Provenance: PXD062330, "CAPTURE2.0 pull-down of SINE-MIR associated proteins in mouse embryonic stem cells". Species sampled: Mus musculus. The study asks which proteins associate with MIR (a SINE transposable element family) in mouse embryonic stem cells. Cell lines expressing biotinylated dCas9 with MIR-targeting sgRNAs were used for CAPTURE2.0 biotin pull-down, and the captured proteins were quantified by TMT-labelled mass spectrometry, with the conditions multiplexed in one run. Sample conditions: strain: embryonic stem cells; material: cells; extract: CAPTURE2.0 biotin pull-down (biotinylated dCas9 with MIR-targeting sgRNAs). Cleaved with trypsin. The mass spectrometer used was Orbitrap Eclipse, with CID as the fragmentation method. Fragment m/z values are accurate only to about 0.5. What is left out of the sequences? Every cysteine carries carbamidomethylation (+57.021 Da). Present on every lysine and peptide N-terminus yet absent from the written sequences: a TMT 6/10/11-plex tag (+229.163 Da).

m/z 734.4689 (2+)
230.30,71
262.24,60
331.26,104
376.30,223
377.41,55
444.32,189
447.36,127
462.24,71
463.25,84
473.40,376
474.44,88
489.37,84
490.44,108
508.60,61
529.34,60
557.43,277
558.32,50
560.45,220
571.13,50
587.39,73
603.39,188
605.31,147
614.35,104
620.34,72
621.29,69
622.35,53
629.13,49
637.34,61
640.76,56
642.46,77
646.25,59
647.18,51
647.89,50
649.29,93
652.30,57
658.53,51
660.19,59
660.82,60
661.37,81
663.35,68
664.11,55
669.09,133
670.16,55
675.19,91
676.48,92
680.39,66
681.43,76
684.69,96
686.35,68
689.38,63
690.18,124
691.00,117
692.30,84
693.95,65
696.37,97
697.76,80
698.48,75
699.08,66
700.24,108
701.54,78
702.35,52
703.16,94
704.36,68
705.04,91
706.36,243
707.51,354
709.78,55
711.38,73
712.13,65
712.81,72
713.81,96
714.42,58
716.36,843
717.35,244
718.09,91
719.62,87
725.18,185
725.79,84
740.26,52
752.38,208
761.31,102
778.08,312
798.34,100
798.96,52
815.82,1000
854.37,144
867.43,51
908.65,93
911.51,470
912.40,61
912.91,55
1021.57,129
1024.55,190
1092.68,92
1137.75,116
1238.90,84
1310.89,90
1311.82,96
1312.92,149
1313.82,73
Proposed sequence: TLIGFFLAK, secure, 99%
Mods: only the fixed ones
Chemical formula: C67[13C]8H120N12[15N]2O15
Calculated mass: 1466.9267 Da
Bonds covered: 8 of 8
Precursor neutral mass: 1466.923 Da
Order not fixed by the main ion series: none
Fragment assignments: 376.30 -> y1 | 447.36 -> y2 | 560.45 -> y3 | 707.51 -> y4 | 911.51 -> y6 | 1024.55 -> y7 | 1137.75 -> y8 | 331.26 -> b1 | 444.32 -> b2 | 557.43 -> b3 | 614.35 -> b4 | 908.65 -> b6 | 1021.57 -> b7 | 1092.68 -> b8 | 529.34 -> a3 | 725.79 -> p-H2O^2 | 377.41 -> y1 M+1 | 558.32 -> b3 M+1 | 912.40 -> y6 M+1